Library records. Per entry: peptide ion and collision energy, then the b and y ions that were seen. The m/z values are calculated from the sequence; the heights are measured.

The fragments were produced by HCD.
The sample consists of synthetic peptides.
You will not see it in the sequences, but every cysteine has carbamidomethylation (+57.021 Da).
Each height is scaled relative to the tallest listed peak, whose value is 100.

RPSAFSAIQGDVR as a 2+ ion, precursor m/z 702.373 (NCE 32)
175.119   10 <y1>
254.161   1 <b2>
274.187   100 <y2>
359.188   1 <b7++>
389.214   1 <y3>
412.230   1 <b4>
415.730   1 <b8++>
446.236   1 <y4>
479.759   1 <b9++>
508.270   1 <b10++>
559.299   1 <b5>
565.783   1 <b11++>
574.294   1 <y5>
615.317   1 <b12++>
624.323   1 <y12++>
646.331   1 <b6>
687.378   3 <y6>
717.368   4 <b7>
758.416   1 <y7>
830.452   4 <b8>
845.448   1 <y8>
958.510   2 <b9>
992.516   1 <y9>
1015.532   1 <b10>
1063.553   1 <y10>
1130.559   62 <b11>
1150.585   2 <y11>
1229.627   2 <b12>
1247.638   9 <y12>

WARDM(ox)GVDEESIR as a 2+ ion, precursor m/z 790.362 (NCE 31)
175.119   68 <y1>
375.235   30 <y3>
414.225   15 <b3>
504.278   27 <y4>
529.252   37 <b4>
633.320   100 <y5>
947.404   45 <b8>
1051.472   14 <y9>
1076.447   16 <b9>
1166.499   17 <y10>
1205.489   10 <b10>
1405.605   11 <b12>

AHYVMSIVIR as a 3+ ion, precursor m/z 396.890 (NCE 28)
105.055   1 <b2++>
175.119   20 <y1>
194.139   5 <y3++>
209.103   20 <b2>
250.681   3 <y4++>
288.203   33 <y2>
345.157   2 <b6++>
372.167   40 <b3>
387.271   100 <y3>
471.235   35 <b4>
500.355   22 <y4>
587.388   35 <y5>
602.276   11 <b5>
689.308   18 <b6>
718.428   1 <y6>
802.392   1 <b7>

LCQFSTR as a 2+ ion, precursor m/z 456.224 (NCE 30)
175.119   7 <y1>
255.637   1 <y4++>
274.122   21 <b2>
276.167   4 <y2>
319.666   1 <y5++>
363.199   18 <y3>
399.682   17 <y6++>
402.181   3 <b3>
510.267   45 <y4>
549.249   1 <b4>
638.326   100 <y5>
798.356   47 <y6>

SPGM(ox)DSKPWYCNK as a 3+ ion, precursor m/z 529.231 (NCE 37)
147.113   22 <y1>
185.092   32 <b2>
242.114   16 <b3>
261.156   28 <y2>
389.149   4 <b4>
421.186   52 <y3>
434.195   42 <y6++>
498.242   5 <y7++>
504.176   9 <b5>
541.758   10 <y8++>
584.250   67 <y4>
591.208   1 <b6>
599.271   9 <y9++>
672.789   7 <y10++>
701.300   17 <y11++>
719.303   3 <b7>
749.826   2 <y12++>
770.329   36 <y5>
867.382   100 <y6>
995.477   5 <y7>
1082.509   5 <y8>
1197.536   4 <y9>

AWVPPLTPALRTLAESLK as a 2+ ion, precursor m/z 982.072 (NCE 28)
147.113   1 <y1>
258.124   13 <b2>
347.229   2 <y3>
357.192   3 <b3>
454.245   2 <b4>
664.382   1 <b6>
755.454   1 <y14++>
765.429   2 <b7>
803.980   100 <y15++>
853.514   9 <y16++>
1198.715   4 <y11>
1299.763   2 <y12>
1509.900   3 <y14>
1606.953   7 <y15>

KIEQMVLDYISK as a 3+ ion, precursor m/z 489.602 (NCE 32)
147.113   15 <y1>
234.145   51 <y2>
242.186   3 <b2>
250.147   4 <b4++>
315.668   1 <b5++>
347.229   22 <y3>
365.202   1 <b6++>
369.705   4 <y6++>
499.287   56 <b4>
510.292   34 <y4>
625.319   59 <y5>
630.328   82 <b5>
729.396   21 <b6>
738.403   100 <y6>
837.472   15 <y7>
842.480   1 <b7>
957.507   3 <b8>
968.512   1 <y8>
1120.571   1 <b9>

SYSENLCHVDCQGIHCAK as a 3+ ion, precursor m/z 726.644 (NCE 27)
147.113   1 <y1>
218.150   1 <y2>
251.103   21 <b2>
338.135   5 <b3>
343.176   1 <y6++>
378.181   5 <y3>
467.177   1 <b4>
487.221   5 <y8++>
515.240   7 <y4>
544.734   1 <y9++>
581.220   1 <b5>
594.268   2 <y10++>
603.248   1 <b10++>
628.324   1 <y5>
662.798   6 <y11++>
685.345   5 <y6>
694.304   1 <b6>
742.813   15 <y12++>
799.355   7 <y13++>
813.404   1 <y7>
856.377   19 <y14++>
900.875   2 <b15++>
920.898   14 <y15++>
964.414   100 <y16++>
973.434   3 <y8>
980.890   1 <b16++>
1016.409   1 <b17++>
1045.946   1 <y17++>
1088.461   4 <y9>
1090.462   2 <b9>
1187.530   2 <y10>
1205.489   1 <b10>
1324.589   1 <y11>

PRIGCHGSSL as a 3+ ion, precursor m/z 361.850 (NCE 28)
110.071   19 <Imm-H>
127.584   1 <b2++>
132.102   36 <y1>
219.134   8 <y2>
254.161   10 <b2>
361.182   39 <b6++>
367.245   1 <b3>
389.693   100 <b7++>
415.695   3 <y8++>
424.267   4 <b4>
433.208   80 <b8++>
476.725   32 <b9++>
584.297   27 <b5>
721.356   11 <b6>
778.378   3 <b7>

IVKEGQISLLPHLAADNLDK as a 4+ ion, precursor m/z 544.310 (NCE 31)
147.113   17 <y1>
213.160   18 <b2>
262.140   9 <y2>
328.192   6 <b6++>
375.224   3 <y3>
384.734   3 <b7++>
470.297   2 <b4>
489.267   9 <y4>
498.759   19 <y9++>
547.285   100 <y10++>
603.828   22 <y11++>
638.367   5 <b18+++>
654.693   69 <y18+++>
655.377   76 <b6>
658.390   3 <b12++>
660.370   18 <y12++>
675.331   9 <y6>
687.716   57 <y19+++>
703.886   49 <y13++>
746.368   29 <y7>
760.428   13 <y14++>
768.461   5 <b7>
852.968   5 <y16++>
855.493   5 <b8>
859.452   21 <y8>
917.489   12 <y17++>
968.578   5 <b9>
996.511   7 <y9>
1093.564   26 <y10>

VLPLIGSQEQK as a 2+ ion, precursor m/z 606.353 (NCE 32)
147.113   12 <y1>
213.160   17 <b2>
275.171   8 <y2>
310.213   6 <b3>
395.209   2 <y7++>
404.214   4 <y3>
423.297   6 <b4>
451.751   1 <y8++>
500.277   85 <y9++>
532.273   4 <y4>
536.381   2 <b5>
556.819   4 <y10++>
619.305   10 <y5>
676.326   77 <y6>
789.410   100 <y7>
902.494   32 <y8>
999.547   60 <y9>

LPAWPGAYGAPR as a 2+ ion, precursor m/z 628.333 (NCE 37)
175.119   2 <y1>
211.144   16 <b2>
272.172   5 <y2>
282.181   17 <b3>
343.209   1 <y3>
394.706   7 <y8++>
400.230   4 <y4>
468.261   3 <b4>
487.746   2 <y9++>
563.294   4 <y5>
571.791   1 <y11++>
634.331   4 <y6>
691.352   12 <y7>
788.405   100 <y8>
974.484   10 <y9>
1045.521   14 <y10>
1142.574   3 <y11>

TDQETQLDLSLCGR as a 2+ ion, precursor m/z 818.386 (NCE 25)
175.119   3 <y1>
217.082   11 <b2>
232.140   22 <y2>
345.140   26 <b3>
392.171   40 <y3>
474.183   38 <b4>
505.255   31 <y4>
575.231   16 <b5>
581.798   1 <y10++>
592.287   75 <y5>
703.289   19 <b6>
705.371   41 <y6>
710.348   24 <y12++>
767.862   1 <y13++>
816.373   26 <b7>
820.398   100 <y7>
931.400   13 <b8>
933.482   77 <y8>
1044.484   17 <b9>
1061.541   51 <y9>
1131.516   5 <b10>
1162.589   59 <y10>
1244.600   1 <b11>
1291.631   25 <y11>
1404.631   1 <b12>
1419.690   2 <y12>

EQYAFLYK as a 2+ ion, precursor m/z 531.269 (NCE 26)
147.113   19 <y1>
258.108   17 <b2>
310.176   48 <y2>
321.186   1 <y5++>
402.718   14 <y6++>
421.172   2 <b3>
423.260   51 <y3>
466.747   1 <y7++>
492.209   1 <b4>
570.329   71 <y4>
639.277   1 <b5>
641.366   70 <y5>
752.361   1 <b6>
804.429   100 <y6>
932.488   1 <y7>